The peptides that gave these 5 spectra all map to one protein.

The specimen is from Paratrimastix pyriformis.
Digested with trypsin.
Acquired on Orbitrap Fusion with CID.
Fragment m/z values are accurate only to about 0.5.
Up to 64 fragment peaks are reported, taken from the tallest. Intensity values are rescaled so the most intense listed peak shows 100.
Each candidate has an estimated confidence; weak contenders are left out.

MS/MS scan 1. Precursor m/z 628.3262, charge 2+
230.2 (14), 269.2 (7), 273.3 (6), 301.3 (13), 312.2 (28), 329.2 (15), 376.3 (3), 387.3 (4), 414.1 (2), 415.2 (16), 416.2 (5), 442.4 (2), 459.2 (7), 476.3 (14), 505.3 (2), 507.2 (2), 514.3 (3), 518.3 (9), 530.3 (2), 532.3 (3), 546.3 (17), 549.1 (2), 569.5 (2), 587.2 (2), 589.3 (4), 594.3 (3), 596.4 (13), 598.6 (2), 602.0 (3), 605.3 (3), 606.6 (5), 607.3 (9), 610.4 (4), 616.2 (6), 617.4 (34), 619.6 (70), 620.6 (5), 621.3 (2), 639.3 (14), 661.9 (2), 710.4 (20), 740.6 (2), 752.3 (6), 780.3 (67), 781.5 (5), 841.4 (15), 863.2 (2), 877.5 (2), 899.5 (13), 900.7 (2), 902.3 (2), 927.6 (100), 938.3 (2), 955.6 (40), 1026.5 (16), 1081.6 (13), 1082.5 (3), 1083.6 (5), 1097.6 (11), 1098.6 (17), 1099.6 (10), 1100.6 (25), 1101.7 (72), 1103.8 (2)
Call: (+229.16)-ANMAYFPGR, probability 99%
Peaks accounted for: a1 273.3; b1 301.3; y3-NH3 312.2; y3 329.2; a2 387.3; b2 415.2; b2 iso1 416.2; y4-NH3 459.2; y4 476.3; a3 518.3; b3 546.3; a4 589.3; b4 617.4; precursor-H2O++ 619.6; y5-H2O 621.3; y5 639.3; y6 710.4; a5 752.3; b5 780.3; b5 iso1 781.5; y7 841.4; a6 899.5; b6 927.6; y8 955.6; b8 1081.6; b8 iso1 1082.5

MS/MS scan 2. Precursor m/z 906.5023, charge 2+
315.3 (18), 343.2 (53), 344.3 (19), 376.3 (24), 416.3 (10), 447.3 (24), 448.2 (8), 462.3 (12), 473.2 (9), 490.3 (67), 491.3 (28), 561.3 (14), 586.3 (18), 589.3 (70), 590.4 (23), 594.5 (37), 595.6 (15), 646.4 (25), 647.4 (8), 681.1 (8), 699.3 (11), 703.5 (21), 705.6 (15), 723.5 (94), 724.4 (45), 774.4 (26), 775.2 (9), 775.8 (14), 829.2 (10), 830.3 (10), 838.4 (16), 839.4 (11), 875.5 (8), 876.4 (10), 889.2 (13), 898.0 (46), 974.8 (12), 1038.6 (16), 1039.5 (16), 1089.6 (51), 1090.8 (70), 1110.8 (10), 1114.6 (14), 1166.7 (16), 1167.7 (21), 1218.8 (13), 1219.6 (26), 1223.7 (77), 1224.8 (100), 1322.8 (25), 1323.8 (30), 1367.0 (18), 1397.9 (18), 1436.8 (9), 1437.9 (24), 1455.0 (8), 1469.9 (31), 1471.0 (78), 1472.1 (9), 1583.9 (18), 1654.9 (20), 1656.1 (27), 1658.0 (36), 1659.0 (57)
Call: (+229.16)-IFVGGAEADEFAK(+229.16), probability 99%
Peaks accounted for: a1 315.3; b1 343.2; y1 376.3; y2 447.3; y2 iso1 448.2; a2 462.3; b2 490.3; b2 iso1 491.3; a3 561.3; b3 589.3; b3 iso1 590.4; y3 594.5; y3 iso1 595.6; b4 646.4; b4 iso1 647.4; b5 703.5; y4 723.5; y4 iso1 724.4; b6 774.4; y5 838.4; y5 iso1 839.4; b8 974.8; y7 1038.6; b9 1089.6; y9 1166.7; b10 1218.8; y10 1223.7; y11 1322.8; b12 1436.8; y12 1469.9

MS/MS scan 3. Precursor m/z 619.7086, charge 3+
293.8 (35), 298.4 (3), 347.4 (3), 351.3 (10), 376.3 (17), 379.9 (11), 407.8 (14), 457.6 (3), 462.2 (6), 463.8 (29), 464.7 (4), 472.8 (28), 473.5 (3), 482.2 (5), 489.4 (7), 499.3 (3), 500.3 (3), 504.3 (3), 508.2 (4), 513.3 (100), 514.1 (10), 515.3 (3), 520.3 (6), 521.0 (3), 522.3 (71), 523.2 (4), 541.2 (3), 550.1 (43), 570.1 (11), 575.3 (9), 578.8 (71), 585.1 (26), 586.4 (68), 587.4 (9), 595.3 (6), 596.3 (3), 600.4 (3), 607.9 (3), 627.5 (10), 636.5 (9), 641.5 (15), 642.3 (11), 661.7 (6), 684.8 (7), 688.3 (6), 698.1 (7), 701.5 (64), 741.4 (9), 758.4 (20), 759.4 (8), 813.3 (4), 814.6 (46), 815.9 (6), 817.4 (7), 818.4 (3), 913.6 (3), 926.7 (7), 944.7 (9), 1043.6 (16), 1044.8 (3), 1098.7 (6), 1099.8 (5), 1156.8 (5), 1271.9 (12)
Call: (+229.16)-VELASNTVIDPIK(+229.16), probability 99%
Peaks accounted for: y3++ 293.8; y4++ 351.3; y1 376.3; y5++ 407.8; y6++ 457.6; b7-H2O++ 463.8; b7++ 472.8; y2 489.4; b8-H2O++ 513.3; b8++ 522.3; b9-H2O++ 570.1; b9++ 578.8; y3 586.4; y3 iso1 587.4; b10-H2O++ 627.5; b10++ 636.5; y4 701.5; b12++ 741.4; y5 814.6; y6 913.6; b7 944.7; b8 1043.6; b8 iso1 1044.8; b9 1156.8; b10 1271.9

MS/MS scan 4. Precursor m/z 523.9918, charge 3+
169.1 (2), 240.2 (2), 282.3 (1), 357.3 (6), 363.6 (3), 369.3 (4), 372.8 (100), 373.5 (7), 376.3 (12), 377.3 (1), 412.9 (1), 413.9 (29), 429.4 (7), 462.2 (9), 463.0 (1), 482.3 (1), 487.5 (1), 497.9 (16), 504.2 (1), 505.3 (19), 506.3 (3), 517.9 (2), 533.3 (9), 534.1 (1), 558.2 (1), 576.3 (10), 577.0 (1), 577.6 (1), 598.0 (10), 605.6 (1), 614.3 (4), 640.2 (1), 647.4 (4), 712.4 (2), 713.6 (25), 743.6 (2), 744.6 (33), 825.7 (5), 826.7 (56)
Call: (+229.16)-ELAAVLPAAEK(+229.16), probability 99%
Peaks accounted for: b5++ 357.3; y5-H2O++ 363.6; y5++ 372.8; y1 376.3; y1 iso1 377.3; b6++ 413.9; y6++ 429.4; b7++ 462.2; b8++ 497.9; y2 505.3; y2 iso1 506.3; b9++ 533.3; y3 576.3; b10++ 598.0; b4 614.3; y4 647.4; b5 713.6; y5 744.6; b6 826.7

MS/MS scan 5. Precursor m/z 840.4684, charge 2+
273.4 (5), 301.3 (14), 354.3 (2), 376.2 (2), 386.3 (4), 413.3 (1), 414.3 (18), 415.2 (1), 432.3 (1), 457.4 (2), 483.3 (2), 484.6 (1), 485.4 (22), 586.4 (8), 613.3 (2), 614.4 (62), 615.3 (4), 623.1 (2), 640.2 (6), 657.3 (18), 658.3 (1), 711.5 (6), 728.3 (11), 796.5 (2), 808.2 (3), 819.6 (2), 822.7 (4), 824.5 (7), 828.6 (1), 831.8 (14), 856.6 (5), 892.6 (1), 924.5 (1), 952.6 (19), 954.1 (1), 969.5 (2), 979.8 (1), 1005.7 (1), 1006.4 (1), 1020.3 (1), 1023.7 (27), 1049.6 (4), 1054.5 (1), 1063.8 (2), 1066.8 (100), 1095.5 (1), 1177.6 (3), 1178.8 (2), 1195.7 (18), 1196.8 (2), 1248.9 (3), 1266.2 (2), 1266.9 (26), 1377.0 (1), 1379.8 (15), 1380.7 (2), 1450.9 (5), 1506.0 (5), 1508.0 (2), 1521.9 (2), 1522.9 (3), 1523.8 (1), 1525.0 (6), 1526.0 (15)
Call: (+229.16)-ALAEPLQAPQQER, probability 99%
Peaks accounted for: a1 273.4; b1 301.3; a2 386.3; b2 414.3; y3 432.3; a3 457.4; b3 485.4; a4 586.4; b4 614.4; b4 iso1 615.3; y5 657.3; y5 iso1 658.3; y6 728.3; a6 796.5; b6 824.5; precursor-H2O++ 831.8; y7 856.6; b7 952.6; y8 969.5; b8 1023.7; y9-NH3 1049.6; y9 1066.8; y10-H2O 1177.6; y10-H2O iso1 1178.8; y10 1195.7; y10 iso1 1196.8; b10 1248.9; y11 1266.9; y12 1379.8; y12 iso1 1380.7; b12 1506.0

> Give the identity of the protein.
Small-subunit processome (PAPYR_8964, A0ABQ8UCZ9).

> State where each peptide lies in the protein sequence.
ALAEPLQAPQQER (34-46), ELAAVLPAAEK (106-116), IFVGGAEADEFAK (528-540), VELASNTVIDPIK (681-693), ANMAYFPGR (702-710).

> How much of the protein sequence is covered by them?
Out of 742 residues, 59; that is 8%.